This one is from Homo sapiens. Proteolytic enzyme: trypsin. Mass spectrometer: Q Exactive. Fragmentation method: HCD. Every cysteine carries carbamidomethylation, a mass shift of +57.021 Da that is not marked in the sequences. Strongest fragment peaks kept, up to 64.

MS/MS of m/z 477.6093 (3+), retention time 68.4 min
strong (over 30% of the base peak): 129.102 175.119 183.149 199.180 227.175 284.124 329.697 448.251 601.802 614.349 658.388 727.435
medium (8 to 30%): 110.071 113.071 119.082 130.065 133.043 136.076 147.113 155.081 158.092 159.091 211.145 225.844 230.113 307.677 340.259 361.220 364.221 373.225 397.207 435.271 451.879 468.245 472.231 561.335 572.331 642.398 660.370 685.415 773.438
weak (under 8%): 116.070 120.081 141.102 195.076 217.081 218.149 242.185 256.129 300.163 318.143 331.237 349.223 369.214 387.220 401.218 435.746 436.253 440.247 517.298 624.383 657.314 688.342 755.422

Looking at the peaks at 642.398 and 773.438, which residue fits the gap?
The gap comes to 131.040. The residue that fits is methionine (M), residue mass 131.040.

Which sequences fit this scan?
IKLWTMPISSVR
Certainty: very strong

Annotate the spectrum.
658.388 is y6 | 448.251 is y4 | 329.697 is y6²⁺ | 175.119 is y1 | 773.438 is b6 | 561.335 is y5 | 159.091 is W immonium | 158.092 is y1-NH3 | 642.398 is b5 | 361.220 is y3 | 401.218 is LWT internal | 435.746 is b7²⁺ | 755.422 is b6-H2O | 242.185 is b2 | 387.220 is b6²⁺ | 624.383 is b5-H2O